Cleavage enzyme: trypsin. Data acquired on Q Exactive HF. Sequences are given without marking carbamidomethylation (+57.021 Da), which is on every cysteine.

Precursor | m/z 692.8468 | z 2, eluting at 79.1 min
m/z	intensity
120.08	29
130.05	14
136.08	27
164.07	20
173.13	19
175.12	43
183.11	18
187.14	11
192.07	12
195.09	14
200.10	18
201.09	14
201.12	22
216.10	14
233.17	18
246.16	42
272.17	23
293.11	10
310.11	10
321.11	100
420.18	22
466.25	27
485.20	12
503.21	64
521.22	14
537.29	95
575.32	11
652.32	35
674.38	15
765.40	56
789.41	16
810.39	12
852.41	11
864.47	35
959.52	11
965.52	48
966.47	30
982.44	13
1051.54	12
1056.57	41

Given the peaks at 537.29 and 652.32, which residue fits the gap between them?
The separation is 115.03, consistent with aspartate (D) at residue mass 115.03.

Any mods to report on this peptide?
Yes, record formylation on the N-terminus.

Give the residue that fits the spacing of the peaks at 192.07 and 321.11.
The gap is 129.04, which matches glutamate (E), residue mass 129.04.

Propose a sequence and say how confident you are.
(fo)-YEVTVIDAPGHR
Assignment confidence: strong, 90%
Could also be: none in contention

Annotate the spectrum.
immonium Y 136.08 | a1 164.07 | int(VT-CO) 173.13 | y1 175.12 | int(VT-H2O) 183.11 | b1 192.07 | int(GH) 195.09 | int(VT) 201.12 | a2 293.11 | b2 321.11 | b3 420.18 | y4 466.25 | b4-H2O 503.21 | b4 521.22 | y5 537.29 | y6 652.32 | y7 765.40 | y8 864.47 | y9 965.52

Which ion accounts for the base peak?
Identity of m/z 321.11: b2 - the first 2 residues (YE), charge 1+.

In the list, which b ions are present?
b1, b2, b3 and b4.

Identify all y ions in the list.
y1, y4, y5, y6, y7, y8 and y9.

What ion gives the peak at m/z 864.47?
mz=864.47; ion=y8; description=the last 8 residues (VIDAPGHR), charge 1+